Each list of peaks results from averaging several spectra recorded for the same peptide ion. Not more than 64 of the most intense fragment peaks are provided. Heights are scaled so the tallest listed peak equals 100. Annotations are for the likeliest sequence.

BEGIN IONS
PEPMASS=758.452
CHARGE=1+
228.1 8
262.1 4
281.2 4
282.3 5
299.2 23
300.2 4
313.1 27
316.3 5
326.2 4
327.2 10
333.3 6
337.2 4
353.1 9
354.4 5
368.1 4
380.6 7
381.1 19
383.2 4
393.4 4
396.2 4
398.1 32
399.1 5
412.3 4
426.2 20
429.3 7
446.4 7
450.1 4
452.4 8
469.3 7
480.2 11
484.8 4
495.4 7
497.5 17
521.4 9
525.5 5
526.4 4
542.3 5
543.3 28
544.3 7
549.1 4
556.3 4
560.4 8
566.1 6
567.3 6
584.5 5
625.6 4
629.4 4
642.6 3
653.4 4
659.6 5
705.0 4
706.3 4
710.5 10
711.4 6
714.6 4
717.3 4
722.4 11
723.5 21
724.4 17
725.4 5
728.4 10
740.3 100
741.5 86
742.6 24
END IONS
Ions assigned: {"a4": 398.1, "b4": 426.2, "b5": 497.5, "precursor-H2O": 740.3}
Suggested sequence: VVNLASR
Match confidence: 0.99
Other candidates: -
Calculated mass: 757.4446 Da
Matched intensity: 24%
Backbone bonds with an ion: 2 of 6
Protein match: Methionine--tRNA ligase (metG, P00959)
Residues: 390-396
Residues whose order the peaks leave open: V1-L4, S6-R7

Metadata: organism=Escherichia coli. Fragmentation = CID. Low-resolution MS/MS; allow 0.5 m/z on fragment masses.